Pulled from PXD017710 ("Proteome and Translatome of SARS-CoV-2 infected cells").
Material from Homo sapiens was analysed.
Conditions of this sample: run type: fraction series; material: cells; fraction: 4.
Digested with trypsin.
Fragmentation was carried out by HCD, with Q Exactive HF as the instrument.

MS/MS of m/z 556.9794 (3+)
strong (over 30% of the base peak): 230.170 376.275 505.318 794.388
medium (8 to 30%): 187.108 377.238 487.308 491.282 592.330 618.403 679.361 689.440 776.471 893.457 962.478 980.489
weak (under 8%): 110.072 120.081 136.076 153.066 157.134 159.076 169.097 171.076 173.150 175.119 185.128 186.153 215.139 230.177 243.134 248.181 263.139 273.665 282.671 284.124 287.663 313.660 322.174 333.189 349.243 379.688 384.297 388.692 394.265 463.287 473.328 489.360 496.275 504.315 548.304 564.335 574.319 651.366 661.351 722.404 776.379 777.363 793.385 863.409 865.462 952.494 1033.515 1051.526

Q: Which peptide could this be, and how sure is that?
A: (+229.16)-FNTSDVSAIEK(+229.16) (0.99)

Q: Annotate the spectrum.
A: b5 794.39, y2 505.32, y1 376.28, cleaved tag 230.17, y3 618.40, b2 491.28, b7-18 962.48, b3 592.33, b1 377.24, b4 679.36, b7 980.49, y2-18 487.31, b6 893.46, y4 689.44, y5 776.47, internal VS 187.11, internal AI-28 157.13, a3 564.34, a1 349.24, internal VS-18 169.10, b4-18 661.35, b5-18 776.38, F immonium 120.08, b3-18 574.32, a4 651.37, internal IE-28 215.14, b5-17 777.36, b8 1051.53, internal SA 159.08, a2 463.29, internal AI 185.13, a6 865.46, b8-18 1033.52, a7 952.49, internal IE 243.13

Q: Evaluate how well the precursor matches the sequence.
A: The error is +1.7 ppm, given a calculated m/z of 556.9785.

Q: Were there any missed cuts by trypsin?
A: No missed cleavages.